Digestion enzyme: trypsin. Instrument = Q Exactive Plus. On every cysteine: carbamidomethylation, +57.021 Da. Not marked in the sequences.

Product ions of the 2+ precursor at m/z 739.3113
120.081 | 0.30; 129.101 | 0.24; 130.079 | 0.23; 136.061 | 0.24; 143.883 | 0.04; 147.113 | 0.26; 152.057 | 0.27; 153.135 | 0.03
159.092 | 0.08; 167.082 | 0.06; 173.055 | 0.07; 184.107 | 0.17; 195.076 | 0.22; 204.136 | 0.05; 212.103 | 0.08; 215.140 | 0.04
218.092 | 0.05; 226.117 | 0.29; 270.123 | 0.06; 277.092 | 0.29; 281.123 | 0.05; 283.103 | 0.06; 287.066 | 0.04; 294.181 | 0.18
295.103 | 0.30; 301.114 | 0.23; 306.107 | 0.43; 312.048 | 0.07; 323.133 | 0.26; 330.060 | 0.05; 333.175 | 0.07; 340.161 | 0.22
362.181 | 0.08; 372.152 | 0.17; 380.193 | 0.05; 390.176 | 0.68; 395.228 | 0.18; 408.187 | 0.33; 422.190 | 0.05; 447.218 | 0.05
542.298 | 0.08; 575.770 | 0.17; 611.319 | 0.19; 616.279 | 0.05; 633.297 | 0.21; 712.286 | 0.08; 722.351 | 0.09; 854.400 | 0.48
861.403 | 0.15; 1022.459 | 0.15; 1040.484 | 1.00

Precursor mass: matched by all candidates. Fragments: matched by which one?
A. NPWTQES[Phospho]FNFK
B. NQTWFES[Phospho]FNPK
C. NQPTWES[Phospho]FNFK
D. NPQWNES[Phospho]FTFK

(D)

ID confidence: confident
Assigned peaks:
y8-H3PO4 1040.484
y7-H3PO4 854.400
Imm-F 120.081
internal-PQ 226.117
y1 147.113
b3-NH3 323.133
y1-H2O 129.101
b3 340.161
b2-NH3 195.076
y10-H3PO4 2+ 633.297
y5-H3PO4 611.319
y3 395.228
y2 294.181
a2 184.107
y4 542.298
b2 212.103
Imm-W 159.092